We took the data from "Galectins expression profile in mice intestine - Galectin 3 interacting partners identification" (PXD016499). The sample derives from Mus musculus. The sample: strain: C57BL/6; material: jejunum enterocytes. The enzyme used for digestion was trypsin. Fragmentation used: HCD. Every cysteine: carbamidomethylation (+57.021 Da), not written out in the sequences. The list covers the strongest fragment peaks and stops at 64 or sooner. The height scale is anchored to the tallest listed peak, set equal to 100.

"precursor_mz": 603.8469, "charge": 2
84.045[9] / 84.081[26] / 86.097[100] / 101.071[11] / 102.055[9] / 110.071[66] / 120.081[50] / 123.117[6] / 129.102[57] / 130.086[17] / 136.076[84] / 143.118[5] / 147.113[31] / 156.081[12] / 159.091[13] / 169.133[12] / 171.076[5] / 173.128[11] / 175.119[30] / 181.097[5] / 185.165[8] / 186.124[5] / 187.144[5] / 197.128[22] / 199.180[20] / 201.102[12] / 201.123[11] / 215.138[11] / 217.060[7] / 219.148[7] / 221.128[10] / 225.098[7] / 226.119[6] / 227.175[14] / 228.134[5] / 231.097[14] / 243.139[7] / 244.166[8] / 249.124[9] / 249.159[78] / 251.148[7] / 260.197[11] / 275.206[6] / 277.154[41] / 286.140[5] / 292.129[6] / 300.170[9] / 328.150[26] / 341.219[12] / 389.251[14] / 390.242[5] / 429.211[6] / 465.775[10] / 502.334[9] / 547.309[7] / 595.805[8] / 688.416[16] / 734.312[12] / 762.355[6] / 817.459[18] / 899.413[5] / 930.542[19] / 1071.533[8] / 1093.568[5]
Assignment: LYLEWINKK
Assignment confidence: 0.99
Elemental formula: C59H91N13O14
Monoisotopic mass: 1205.6808 Da
Precursor mass error: -1.3 ppm
Protein's organism: Mus musculus
Measured neutral mass: 1205.679 Da
Stretches of unproven order: none
Assigned peaks:
84.045[9] imm E-18 / 84.081[26] imm K-17 / 86.097[100] imm L/I / 101.071[11] ? / 102.055[9] imm E / 110.071[66] ? / 120.081[50] ? / 123.117[6] ? / 129.102[57] y1-18 / 130.086[17] y1-17 / 136.076[84] imm Y / 143.118[5] ? / 147.113[31] y1 / 156.081[12] ? / 159.091[13] imm W / 169.133[12] ? / 171.076[5] ? / 173.128[11] ? / 175.119[30] ? / 181.097[5] ? / 185.165[8] ? / 186.124[5] ? / 187.144[5] ? / 197.128[22] ? / 199.180[20] ? / 201.102[12] ? / 201.123[11] ? / 215.138[11] ? / 217.060[7] ? / 219.148[7] ? / 221.128[10] ? / 225.098[7] ? / 226.119[6] ? / 227.175[14] ? / 228.134[5] internal-IN / 231.097[14] ? / 243.139[7] ? / 244.166[8] ? / 249.124[9] ? / 249.159[78] a2 / 251.148[7] ? / 260.197[11] ? / 275.206[6] y2 / 277.154[41] b2 / 286.140[5] ? / 292.129[6] ? / 300.170[9] internal-WI / 328.150[26] ? / 341.219[12] ? / 389.251[14] y3 / 390.242[5] b3 / 429.211[6] internal-LEW / 465.775[10] y7(2+) / 502.334[9] y4 / 547.309[7] y8(2+) / 595.805[8] ? / 688.416[16] y5 / 734.312[12] ? / 762.355[6] ? / 817.459[18] y6 / 899.413[5] ? / 930.542[19] y7 / 1071.533[8] ? / 1093.568[5] ?